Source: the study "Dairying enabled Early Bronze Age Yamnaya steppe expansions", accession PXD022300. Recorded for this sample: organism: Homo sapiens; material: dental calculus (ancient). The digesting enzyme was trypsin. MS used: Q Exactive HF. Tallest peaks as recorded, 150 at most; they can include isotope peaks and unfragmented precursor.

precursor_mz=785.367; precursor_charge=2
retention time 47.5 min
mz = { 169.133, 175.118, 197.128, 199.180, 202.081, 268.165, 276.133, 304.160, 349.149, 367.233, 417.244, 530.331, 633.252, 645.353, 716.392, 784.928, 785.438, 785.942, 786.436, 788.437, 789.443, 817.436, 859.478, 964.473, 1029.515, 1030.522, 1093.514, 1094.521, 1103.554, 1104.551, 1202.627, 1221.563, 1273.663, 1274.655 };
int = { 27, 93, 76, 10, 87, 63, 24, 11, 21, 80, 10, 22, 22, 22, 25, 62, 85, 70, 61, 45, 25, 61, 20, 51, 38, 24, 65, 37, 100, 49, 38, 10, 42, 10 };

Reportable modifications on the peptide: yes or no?
Yes, as follows: oxidation on M6.

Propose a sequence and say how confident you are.
SNFQEM[+15.9949]TADLLER
Chance of being right: 99%

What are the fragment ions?
175.118 (y1); 202.081 (b2); 1093.514 (y9); 817.436 (y7); 964.473 (y8); 1029.515 (y9-64); 1094.521 (y9 M+1); 716.392 (y6); 1030.522 (y9-64 M+1); 276.133 (int FQ); 530.331 (y4); 645.353 (y5); 349.149 (b3); 304.160 (y2); 417.244 (y3); 1221.563 (y10)

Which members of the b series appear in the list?
b2 and b3.

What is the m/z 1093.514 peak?
m/z 1093.514 is due to y9, that is, the last 9 residues (EMTADLLER), charge 1+.

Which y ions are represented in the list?
y1, y2, y3, y4, y5, y6, y7, y8, y9 and y10.

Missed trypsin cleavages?
None present.